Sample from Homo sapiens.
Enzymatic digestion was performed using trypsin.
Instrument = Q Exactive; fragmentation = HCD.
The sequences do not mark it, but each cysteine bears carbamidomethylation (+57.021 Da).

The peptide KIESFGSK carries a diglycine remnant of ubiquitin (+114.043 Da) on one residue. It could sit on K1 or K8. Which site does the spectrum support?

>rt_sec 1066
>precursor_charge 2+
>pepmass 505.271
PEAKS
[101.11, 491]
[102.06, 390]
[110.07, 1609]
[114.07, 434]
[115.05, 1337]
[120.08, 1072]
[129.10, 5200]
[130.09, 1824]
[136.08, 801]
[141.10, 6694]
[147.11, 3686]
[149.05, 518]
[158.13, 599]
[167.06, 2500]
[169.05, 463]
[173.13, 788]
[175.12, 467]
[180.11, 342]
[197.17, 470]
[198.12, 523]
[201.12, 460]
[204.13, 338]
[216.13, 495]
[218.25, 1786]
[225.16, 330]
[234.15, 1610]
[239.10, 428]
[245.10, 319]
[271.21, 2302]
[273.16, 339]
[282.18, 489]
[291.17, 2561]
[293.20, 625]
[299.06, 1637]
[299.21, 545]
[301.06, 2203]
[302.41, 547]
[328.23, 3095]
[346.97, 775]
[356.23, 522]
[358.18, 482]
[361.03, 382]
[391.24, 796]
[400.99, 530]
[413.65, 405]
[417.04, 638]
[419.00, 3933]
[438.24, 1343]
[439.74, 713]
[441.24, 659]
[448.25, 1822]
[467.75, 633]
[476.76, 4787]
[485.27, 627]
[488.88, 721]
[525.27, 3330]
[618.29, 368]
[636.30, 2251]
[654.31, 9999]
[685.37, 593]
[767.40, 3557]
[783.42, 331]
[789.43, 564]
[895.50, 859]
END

The site that agrees with y1 at 147.11, y6 at 654.31 and y7 at 767.40 is K1 and not K8. K1 carries the modification: K[GG]IESFGSK.

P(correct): 99%
Assignments: 654.31 y6, 129.10 y1-18, 147.11 y1, 767.40 y7, 525.27 y5, 328.23 a2, 291.17 y3, 636.30 y6-18, 130.09 y1-17, 234.15 y2, 438.24 y4, 120.08 imm F, 485.27 b3, 356.23 b2, 216.13 y2-18, 101.11 imm K, 102.06 imm E, 273.16 y3-18